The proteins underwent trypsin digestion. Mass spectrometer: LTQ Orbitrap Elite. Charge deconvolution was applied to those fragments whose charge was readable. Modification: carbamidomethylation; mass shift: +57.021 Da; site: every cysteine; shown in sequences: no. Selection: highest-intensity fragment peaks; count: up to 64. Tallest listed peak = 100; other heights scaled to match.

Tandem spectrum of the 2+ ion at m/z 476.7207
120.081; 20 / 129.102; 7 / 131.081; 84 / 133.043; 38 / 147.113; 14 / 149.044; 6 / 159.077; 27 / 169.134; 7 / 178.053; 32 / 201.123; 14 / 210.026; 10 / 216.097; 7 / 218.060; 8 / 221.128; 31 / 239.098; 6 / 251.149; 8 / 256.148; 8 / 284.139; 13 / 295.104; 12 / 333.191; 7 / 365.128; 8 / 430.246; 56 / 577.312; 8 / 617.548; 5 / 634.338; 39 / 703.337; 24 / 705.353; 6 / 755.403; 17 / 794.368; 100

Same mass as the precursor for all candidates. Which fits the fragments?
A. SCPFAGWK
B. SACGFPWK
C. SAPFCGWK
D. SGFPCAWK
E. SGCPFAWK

The answer is B.

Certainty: confident, 99%
Annotated peaks:
120.081  immonium F
129.102  y1-H2O
131.081  a2
133.043  immonium C(cam)
147.113  y1
159.077  b2
218.060  internal CG
284.139  internal PW
333.191  y2
365.128  internal CGF
430.246  y3
577.312  y4
634.338  y5
794.368  y6